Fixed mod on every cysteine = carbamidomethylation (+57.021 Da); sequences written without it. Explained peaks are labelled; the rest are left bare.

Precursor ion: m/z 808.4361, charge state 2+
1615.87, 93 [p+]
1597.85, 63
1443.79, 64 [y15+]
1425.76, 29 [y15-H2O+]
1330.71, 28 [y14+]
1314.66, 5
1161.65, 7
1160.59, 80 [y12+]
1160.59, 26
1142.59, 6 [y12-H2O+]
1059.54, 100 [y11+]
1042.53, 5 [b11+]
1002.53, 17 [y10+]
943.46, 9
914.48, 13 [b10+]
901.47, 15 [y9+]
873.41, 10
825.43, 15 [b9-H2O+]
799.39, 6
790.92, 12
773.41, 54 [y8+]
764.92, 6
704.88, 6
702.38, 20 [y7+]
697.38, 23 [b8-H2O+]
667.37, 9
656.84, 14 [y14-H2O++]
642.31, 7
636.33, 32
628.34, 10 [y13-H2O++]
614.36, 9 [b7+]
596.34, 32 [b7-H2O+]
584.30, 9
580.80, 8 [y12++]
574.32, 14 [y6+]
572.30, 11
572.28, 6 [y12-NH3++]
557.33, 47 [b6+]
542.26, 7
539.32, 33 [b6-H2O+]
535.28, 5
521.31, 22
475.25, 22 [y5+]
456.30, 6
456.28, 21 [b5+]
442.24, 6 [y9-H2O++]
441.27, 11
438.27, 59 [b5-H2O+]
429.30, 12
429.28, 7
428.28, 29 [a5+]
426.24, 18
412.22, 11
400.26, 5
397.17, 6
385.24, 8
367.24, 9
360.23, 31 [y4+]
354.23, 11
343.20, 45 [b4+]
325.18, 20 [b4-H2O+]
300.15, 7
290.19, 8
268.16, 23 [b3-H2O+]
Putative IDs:
- ATIGLTGTQAQVDAAAK (about even)
- ATLGLTGTQAQVDAAAK (about even)

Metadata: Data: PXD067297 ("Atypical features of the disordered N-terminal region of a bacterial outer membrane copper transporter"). The biological source of the sample is Caulobacter vibrioides NA1000. Sample details: strain: NA1000; medium: PYE. For digestion, trypsin was used. MS/MS acquired on timsTOF Pro.